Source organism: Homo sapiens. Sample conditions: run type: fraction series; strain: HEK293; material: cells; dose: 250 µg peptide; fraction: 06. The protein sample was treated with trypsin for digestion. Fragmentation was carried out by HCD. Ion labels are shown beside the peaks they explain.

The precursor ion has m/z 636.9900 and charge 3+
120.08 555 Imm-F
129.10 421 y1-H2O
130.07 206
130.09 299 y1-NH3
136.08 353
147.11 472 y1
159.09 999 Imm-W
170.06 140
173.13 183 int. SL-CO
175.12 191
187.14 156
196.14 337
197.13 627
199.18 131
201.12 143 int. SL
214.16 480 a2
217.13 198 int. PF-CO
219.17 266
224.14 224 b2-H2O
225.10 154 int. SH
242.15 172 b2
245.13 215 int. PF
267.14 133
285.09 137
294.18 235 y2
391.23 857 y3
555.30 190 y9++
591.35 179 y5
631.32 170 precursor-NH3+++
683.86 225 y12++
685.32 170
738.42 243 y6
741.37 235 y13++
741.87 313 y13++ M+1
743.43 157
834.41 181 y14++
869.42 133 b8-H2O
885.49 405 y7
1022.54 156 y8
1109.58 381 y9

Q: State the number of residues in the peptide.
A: It has 16 residues.

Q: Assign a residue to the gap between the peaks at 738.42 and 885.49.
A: Taking the difference yields 147.07, in agreement with phenylalanine (F), residue mass 147.07.

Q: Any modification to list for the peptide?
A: No reportable modification.

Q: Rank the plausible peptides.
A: QLWDSAVSHFFSLPFK - firm

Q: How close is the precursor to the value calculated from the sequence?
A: Calculation gives m/z 636.9929, hence an error of -4.6 ppm.